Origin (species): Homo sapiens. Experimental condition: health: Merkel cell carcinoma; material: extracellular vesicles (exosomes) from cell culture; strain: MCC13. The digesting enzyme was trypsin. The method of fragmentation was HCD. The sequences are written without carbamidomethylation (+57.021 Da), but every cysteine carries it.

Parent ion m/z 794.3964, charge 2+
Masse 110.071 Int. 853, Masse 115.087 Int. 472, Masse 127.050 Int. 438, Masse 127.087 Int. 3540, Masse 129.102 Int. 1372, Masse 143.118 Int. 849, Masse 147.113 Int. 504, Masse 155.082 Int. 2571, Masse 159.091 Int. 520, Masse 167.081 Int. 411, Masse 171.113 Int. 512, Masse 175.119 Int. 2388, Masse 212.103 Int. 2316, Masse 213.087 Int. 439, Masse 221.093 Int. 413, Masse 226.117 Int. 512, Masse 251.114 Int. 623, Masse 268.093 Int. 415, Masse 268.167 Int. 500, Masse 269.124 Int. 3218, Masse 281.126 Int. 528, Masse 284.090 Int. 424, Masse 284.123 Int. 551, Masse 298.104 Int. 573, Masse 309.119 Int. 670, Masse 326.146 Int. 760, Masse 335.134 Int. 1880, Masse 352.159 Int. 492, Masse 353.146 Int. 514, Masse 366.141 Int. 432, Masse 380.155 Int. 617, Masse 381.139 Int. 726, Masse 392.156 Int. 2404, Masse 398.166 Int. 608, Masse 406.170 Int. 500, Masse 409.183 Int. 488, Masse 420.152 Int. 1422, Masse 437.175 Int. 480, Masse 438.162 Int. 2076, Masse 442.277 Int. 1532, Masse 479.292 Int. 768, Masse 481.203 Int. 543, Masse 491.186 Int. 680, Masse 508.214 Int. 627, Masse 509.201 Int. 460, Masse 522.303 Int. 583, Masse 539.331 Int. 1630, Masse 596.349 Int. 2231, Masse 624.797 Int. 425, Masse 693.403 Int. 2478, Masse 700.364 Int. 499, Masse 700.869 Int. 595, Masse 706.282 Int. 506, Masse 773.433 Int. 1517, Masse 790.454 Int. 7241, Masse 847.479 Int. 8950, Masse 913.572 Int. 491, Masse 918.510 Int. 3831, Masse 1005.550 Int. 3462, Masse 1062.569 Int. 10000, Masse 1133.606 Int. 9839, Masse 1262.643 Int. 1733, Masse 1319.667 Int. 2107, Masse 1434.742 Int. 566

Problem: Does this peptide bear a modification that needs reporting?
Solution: No reportable modification.

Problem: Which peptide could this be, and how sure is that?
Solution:
  GPNGEAGSAGPPGPPGLR (0.99)

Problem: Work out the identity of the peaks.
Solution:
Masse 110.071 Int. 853 [?], Masse 115.087 Int. 472 [?], Masse 127.050 Int. 438 [?], Masse 127.087 Int. 3540 [a2], Masse 129.102 Int. 1372 [?], Masse 143.118 Int. 849 [internal GL-CO], Masse 147.113 Int. 504 [?], Masse 155.082 Int. 2571 [b2], Masse 159.091 Int. 520 [?], Masse 167.081 Int. 411 [?], Masse 171.113 Int. 512 [internal GL], Masse 175.119 Int. 2388 [y1], Masse 212.103 Int. 2316 [internal PN], Masse 213.087 Int. 439 [?], Masse 221.093 Int. 413 [?], Masse 226.117 Int. 512 [internal AGP], Masse 251.114 Int. 623 [b3-H2O], Masse 268.093 Int. 415 [?], Masse 268.167 Int. 500 [internal PGL], Masse 269.124 Int. 3218 [b3], Masse 281.126 Int. 528 [?], Masse 284.090 Int. 424 [?], Masse 284.123 Int. 551 [?], Masse 298.104 Int. 573 [?], Masse 309.119 Int. 670 [b4-NH3], Masse 326.146 Int. 760 [b4], Masse 335.134 Int. 1880 [?], Masse 352.159 Int. 492 [?], Masse 353.146 Int. 514 [?], Masse 366.141 Int. 432 [?], Masse 380.155 Int. 617 [?], Masse 381.139 Int. 726 [?], Masse 392.156 Int. 2404 [?], Masse 398.166 Int. 608 [internal PNGE], Masse 406.170 Int. 500 [?], Masse 409.183 Int. 488 [?], Masse 420.152 Int. 1422 [?], Masse 437.175 Int. 480 [b5-H2O], Masse 438.162 Int. 2076 [b5-NH3], Masse 442.277 Int. 1532 [y4], Masse 479.292 Int. 768 [?], Masse 481.203 Int. 543 [?], Masse 491.186 Int. 680 [?], Masse 508.214 Int. 627 [b6-H2O], Masse 509.201 Int. 460 [b6-NH3], Masse 522.303 Int. 583 [y5-NH3], Masse 539.331 Int. 1630 [y5], Masse 596.349 Int. 2231 [y6], Masse 624.797 Int. 425 [?], Masse 693.403 Int. 2478 [y7], Masse 700.364 Int. 499 [?], Masse 700.869 Int. 595 [?], Masse 706.282 Int. 506 [?], Masse 773.433 Int. 1517 [y8-NH3], Masse 790.454 Int. 7241 [y8], Masse 847.479 Int. 8950 [y9], Masse 913.572 Int. 491 [?], Masse 918.510 Int. 3831 [y10], Masse 1005.550 Int. 3462 [y11], Masse 1062.569 Int. 10000 [y12], Masse 1133.606 Int. 9839 [y13], Masse 1262.643 Int. 1733 [y14], Masse 1319.667 Int. 2107 [y15], Masse 1434.742 Int. 566 [?]

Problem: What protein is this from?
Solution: Collagen alpha-2(I) chain (COL1A2, P08123), residues 382 to 399.

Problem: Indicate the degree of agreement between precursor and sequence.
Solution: Against the calculated m/z of 794.3973, the error is -1.2 ppm.